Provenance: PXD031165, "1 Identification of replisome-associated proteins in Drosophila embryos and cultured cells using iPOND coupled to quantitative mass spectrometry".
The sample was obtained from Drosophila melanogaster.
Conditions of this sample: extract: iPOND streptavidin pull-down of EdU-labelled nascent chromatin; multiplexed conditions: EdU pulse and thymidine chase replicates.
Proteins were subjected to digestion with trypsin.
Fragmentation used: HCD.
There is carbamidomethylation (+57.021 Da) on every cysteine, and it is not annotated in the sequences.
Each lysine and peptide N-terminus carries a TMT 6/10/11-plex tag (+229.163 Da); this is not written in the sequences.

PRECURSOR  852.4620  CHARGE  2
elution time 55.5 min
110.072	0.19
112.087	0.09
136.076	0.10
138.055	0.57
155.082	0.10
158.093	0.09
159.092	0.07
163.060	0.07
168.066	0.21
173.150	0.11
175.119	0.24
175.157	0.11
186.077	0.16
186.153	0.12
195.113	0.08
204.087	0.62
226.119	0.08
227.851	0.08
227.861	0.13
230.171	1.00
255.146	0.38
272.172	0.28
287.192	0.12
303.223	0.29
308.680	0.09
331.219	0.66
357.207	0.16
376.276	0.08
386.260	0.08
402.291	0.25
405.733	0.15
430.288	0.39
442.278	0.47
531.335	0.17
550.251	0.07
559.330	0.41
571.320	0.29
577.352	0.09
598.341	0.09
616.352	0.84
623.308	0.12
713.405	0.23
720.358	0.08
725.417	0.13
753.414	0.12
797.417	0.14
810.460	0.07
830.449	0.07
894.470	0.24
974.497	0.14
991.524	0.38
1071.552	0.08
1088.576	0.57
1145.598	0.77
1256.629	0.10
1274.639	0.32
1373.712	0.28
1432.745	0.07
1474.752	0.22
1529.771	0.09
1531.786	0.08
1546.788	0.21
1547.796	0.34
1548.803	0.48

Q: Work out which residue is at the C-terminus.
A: Arginine, written R.

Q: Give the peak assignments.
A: 230.17 is tag ion, 616.35 is b4, 1145.60 is y11, 331.22 is b1, 1088.58 is y10, 442.28 is y4, 559.33 is b3, 430.29 is b2, 255.15 is y2-NH3, 991.52 is y9, 1274.64 is y12, 571.32 is y5, 303.22 is a1, 272.17 is y2, 1373.71 is y13, 402.29 is a2, 894.47 is y8, 175.12 is y1, 713.41 is b5, 531.34 is a3, 974.50 is y9-NH3, 797.42 is y7, 623.31 is int. PPEEGL, 155.08 is int. GP, 1256.63 is y12-H2O, 112.09 is immonium R-NH3, 598.34 is b4-H2O, 158.09 is y1-NH3, 195.11 is int. PP, 1071.55 is y10-NH3, 810.46 is b6, 550.25 is int. PPPEE, 1432.75 is b12

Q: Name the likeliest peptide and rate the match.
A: TVEGPPPPEEGLPR
Estimated confidence: 99%
Not ruled out: none close